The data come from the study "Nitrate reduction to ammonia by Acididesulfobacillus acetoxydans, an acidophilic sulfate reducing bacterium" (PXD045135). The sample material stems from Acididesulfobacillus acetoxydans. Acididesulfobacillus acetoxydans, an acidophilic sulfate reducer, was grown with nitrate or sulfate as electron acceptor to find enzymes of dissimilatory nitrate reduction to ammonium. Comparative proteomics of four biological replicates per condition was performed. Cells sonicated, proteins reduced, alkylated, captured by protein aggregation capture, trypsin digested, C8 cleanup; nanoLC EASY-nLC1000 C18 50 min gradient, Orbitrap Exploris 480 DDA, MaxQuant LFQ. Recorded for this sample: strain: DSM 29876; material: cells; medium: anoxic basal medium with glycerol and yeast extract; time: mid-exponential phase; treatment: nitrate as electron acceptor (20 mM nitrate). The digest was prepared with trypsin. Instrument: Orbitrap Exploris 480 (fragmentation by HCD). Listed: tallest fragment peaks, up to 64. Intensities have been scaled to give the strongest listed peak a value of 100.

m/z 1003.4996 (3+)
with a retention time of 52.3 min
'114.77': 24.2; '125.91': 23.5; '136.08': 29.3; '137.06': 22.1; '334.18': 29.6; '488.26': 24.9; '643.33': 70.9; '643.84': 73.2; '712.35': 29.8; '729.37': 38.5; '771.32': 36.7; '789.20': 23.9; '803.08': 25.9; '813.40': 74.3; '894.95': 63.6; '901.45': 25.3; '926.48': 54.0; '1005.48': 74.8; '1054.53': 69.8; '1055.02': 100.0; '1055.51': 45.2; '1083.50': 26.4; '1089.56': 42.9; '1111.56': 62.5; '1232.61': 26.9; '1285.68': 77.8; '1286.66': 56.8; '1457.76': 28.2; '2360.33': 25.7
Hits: {"GYDPINQLVGYLMSGDPVYITSHNQAR": "90%"}
Monoisotopic mass: 3007.4498 Da
Mass error: +9.0 ppm
Share of listed intensity explained: 51%
Backbone bonds with an ion: 9 of 26
Source protein: UPF0297 protein DEACI_1494 (DEACI_1494, A0A8S0WG36)
Taxon: Acididesulfobacillus acetoxydans
Order not fixed by the main ion series: G1-L8, V9-Y11, L12-S14, G15-D16, P17-V18, S22-H23, N24-R27
Matched peaks:
136.08 Imm-Y
334.18 int(GYL)
488.26 y4
643.33 y11++
712.35 y6
729.37 y13++
771.32 b7-NH3
813.40 y7
894.95 y16++
901.45 b8
926.48 y8
1054.53 y19++
1089.56 y9
1285.68 y11